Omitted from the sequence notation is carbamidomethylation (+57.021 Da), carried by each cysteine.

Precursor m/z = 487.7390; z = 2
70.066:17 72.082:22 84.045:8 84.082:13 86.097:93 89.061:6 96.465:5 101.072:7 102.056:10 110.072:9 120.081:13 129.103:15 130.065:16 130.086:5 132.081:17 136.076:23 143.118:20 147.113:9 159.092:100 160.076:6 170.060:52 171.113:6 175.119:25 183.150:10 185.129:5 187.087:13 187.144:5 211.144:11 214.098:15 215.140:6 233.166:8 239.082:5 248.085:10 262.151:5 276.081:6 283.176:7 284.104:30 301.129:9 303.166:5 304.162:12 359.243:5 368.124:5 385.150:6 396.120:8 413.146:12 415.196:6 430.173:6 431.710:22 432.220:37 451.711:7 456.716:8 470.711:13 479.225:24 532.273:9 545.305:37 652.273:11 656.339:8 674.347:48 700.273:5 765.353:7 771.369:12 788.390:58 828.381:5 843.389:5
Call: WNEIQER
Reliability: confident, 99%
Lower-ranked matches: n/a
Calculated mass: 973.4617 Da; Matched intensity: 53%; Cleavages seen: 6 of 6; Organism: Pristionchus pacificus; Observed mass: 973.463 Da; Stretches of unproven order: none
Ion assignments:
159.092  imm(W)
86.097  imm(L/I)
788.390  y6+
674.347  y5+
545.305  y4+
432.220  y3+
284.104  b2-NH3+
175.119  y1+
479.225  parent-NH3++
413.146  b3-NH3+
304.162  y2+
771.369  y6-NH3+
102.056  imm(E)
301.129  b2+
84.045  imm(E-H2O)
656.339  y5-H2O+
101.072  imm(Q)
430.173  b3+
415.196  y3-NH3+

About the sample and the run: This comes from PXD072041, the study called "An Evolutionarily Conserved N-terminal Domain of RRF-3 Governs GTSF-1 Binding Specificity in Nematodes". The study's record names Caenorhabditis briggsae and Pristionchus pacificus. Sample details: material: whole animals (gravid adults); genotype: wild type; treatment: IgG control (rabbit IgG); time: adult; extract: immunoprecipitation. Digestion was done with trypsin. MS instrument: Q Exactive Plus | fragmentation: HCD.